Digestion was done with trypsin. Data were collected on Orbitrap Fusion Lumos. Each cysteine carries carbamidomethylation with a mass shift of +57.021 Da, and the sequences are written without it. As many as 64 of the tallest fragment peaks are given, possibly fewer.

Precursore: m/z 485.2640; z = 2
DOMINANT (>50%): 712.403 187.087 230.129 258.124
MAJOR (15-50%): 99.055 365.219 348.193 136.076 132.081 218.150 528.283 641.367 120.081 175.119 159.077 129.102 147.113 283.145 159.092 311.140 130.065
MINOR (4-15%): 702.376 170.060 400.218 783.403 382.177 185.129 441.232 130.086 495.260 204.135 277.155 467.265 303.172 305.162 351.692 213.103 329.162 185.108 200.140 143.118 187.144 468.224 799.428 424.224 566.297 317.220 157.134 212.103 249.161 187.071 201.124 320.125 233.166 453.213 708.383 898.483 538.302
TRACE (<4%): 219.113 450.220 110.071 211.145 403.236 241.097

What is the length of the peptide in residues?
Length: 8 residues.

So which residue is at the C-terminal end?
Lysine (K).

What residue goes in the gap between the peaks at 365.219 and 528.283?
Observed 163.064, residue mass 163.063, matched to tyrosine (Y).

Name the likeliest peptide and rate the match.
{"AWALYFAK": 0.99}

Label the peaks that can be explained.
120.081 (immonium F), 129.102 (y1-H2O), 130.086 (y1-NH3), 136.076 (immonium Y), 147.113 (y1), 157.134 (internal AL-CO), 159.092 (immonium W), 185.129 (internal AL), 200.140 (y2-H2O), 201.124 (y2-NH3), 218.150 (y2), 219.113 (internal FA), 230.129 (a2), 249.161 (internal LY-CO), 258.124 (b2), 277.155 (internal LY), 283.145 (internal YF-CO), 311.140 (internal YF), 329.162 (b3), 348.193 (y3-NH3), 365.219 (y3), 382.177 (internal YFA), 424.224 (internal LYF), 441.232 (y7-NH3++), 495.260 (internal ALYF), 528.283 (y4), 641.367 (y5), 712.403 (y6), 898.483 (y7)

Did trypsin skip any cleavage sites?
It has none.